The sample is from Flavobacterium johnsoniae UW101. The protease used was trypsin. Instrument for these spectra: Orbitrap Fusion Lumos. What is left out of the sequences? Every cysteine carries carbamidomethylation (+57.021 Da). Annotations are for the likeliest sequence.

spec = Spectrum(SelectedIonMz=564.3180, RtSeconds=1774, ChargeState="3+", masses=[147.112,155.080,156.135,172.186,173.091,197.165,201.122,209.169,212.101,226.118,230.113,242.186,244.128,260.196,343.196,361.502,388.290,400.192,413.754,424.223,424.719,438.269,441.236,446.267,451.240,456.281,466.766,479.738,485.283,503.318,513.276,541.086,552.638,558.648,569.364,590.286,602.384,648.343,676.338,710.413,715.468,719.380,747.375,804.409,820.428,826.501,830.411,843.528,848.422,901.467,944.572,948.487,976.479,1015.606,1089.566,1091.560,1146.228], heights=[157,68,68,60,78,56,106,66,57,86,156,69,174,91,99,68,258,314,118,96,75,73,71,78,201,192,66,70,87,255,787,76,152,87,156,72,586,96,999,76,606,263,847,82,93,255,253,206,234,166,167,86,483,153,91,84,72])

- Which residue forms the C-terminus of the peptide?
  K, lysine.

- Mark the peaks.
  147.112 y1; 260.196 y2; 388.290 y3; 503.318 y4; 602.384 y5; 715.468 y6; 843.528 y7; 944.572 y8; 1015.606 y9; 400.192 b3; 513.276 b4; 676.338 b5; 747.375 b6; 848.422 b7; 424.719 b7 2+; 976.479 b8; 1089.566 b9; 242.186 y2-H2O; 826.501 y7-NH3; 413.754 y7-NH3 2+; 830.411 b7-H2O; 479.738 b8-H2O 2+; 485.283 a4; 648.343 a5; 719.380 a6; 820.428 a7; 948.487 a8; 558.648 precursor-NH3 3+; 155.080 internal-AT-H2O; 173.091 internal-AT; 212.101 internal-TQ-H2O; 230.113 internal-TQ; 244.128 internal-DK; 343.196 internal-TQI; 456.281 internal-IVDK

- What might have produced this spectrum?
  RNELYATQIVDKLK
Confidence in the match: 99%

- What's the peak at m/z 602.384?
  The peak at m/z 602.384 is y5: the last 5 residues (VDKLK), charge 1+.

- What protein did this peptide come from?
  Acriflavin resistance protein (Fjoh_4285, A5FBY4), residues 724 to 737.

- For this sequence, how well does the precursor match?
  Calculation gives m/z 564.3211, hence an error of -5.4 ppm.

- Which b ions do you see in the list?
  b3, b4, b5, b6, b7, b8 and b9.